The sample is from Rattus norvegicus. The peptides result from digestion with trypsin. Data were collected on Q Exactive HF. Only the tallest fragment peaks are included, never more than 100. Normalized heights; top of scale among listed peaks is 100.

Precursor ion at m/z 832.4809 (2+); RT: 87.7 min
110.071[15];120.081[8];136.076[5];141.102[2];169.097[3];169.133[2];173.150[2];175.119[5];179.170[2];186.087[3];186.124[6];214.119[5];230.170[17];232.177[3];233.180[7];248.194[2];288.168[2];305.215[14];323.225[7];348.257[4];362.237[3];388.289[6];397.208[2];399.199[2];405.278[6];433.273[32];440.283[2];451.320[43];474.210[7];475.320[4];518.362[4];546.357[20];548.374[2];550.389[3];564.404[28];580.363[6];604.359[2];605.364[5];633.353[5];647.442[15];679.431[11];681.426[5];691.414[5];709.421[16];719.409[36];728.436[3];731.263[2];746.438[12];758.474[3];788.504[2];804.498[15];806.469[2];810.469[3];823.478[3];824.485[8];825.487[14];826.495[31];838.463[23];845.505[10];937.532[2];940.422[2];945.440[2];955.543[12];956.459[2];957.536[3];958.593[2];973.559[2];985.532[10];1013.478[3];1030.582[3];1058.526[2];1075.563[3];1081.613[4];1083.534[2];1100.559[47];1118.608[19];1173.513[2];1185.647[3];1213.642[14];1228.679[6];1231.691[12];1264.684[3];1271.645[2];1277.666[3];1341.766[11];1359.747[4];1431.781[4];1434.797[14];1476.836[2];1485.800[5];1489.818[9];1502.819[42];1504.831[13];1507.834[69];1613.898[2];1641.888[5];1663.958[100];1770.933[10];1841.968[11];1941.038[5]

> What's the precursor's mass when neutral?
Neutral mass = 2 × (m/z − 1.00728) = 1662.947 Da.

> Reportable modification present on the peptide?
Yes, record a TMTpro tag on the N-terminus and a TMTpro tag on K8.

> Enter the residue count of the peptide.
A total of 8 residues.

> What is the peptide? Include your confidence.
(+304.21)-QLYEFDIK(+304.21) [0.99]

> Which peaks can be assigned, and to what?
ion	m/z
precursor	1663.958
b6	1100.559
y1	451.320
b1	433.273
y4	826.495
y2	564.404
b4	838.463
b2	546.357
y6	1118.608
b3	709.421
b7	1213.642
cleaved tag	305.215
y5	955.543
y7	1231.691
y3	679.431
b5	985.532
immonium F	120.081
a1	405.278
a3	681.426
b3-H2O	691.414
immonium Y	136.076
a2	518.362
a5	957.536
a7	1185.647
a4	810.469
precursor-H2O²⁺	823.478
y5-H2O	937.532
b6-NH3	1083.534

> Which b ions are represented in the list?
b1, b2, b3, b4, b5, b6 and b7.

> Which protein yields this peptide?
N-acetylglucosamine-6-sulfatase (Gns, Q32KJ5), residues 334 to 341 (shared; other genes: 1).

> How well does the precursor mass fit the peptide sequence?
Calculated m/z: 832.4812; error: -0.3 ppm.

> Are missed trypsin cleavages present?
Zero missed sites.